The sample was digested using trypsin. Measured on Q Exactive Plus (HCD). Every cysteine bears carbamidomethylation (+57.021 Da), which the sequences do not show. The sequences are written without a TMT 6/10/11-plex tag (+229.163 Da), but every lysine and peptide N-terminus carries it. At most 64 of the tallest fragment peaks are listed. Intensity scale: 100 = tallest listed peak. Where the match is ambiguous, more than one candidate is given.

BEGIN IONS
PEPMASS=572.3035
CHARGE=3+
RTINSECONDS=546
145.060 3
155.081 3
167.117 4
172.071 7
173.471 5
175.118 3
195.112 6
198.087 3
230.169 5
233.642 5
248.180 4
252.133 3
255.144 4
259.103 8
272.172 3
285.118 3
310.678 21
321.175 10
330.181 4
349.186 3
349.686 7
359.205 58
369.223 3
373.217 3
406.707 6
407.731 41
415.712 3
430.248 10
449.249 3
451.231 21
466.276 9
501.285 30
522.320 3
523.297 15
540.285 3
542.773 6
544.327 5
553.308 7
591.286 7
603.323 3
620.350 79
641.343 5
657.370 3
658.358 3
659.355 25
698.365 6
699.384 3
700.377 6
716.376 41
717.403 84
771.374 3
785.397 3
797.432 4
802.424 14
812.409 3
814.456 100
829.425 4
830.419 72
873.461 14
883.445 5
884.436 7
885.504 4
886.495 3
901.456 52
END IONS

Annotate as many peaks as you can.
175.118 y1 +R | 272.172 y2 +P | 369.223 y3 +P | 466.276 y4 +P | 233.642 y4(2+) | 523.297 y5 +G | 620.350 y6 +P | 310.678 y6(2+) | 717.403 y7 +P | 359.205 y7(2+) | 814.456 y8 +P | 407.731 y8(2+) | 430.248 b2 +EA | 501.285 b3 +A | 659.355 b5 +AS | 716.376 b6 +G | 830.419 b7 +N | 901.456 b8 +A | 255.144 y2-17 | 449.249 y4-17 | 603.323 y6-17 | 700.377 y7-17 | 797.432 y8-17 | 641.343 b5-18 | 698.365 b6-18 | 812.409 b7-18 | 883.445 b8-18 | 884.436 b8-17 | 802.424 a7 | 873.461 a8 | 145.060 int(SG) | 155.081 int(PG) | 167.117 int(PP-28) | 172.071 int(GN) | 195.112 int(PP) | 252.133 int(PPG) | 259.103 int(SGN) | 349.186 int(PPPG) | 230.169 intact tag

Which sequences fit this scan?
- EAAASGNAPPPGPPPR (99%)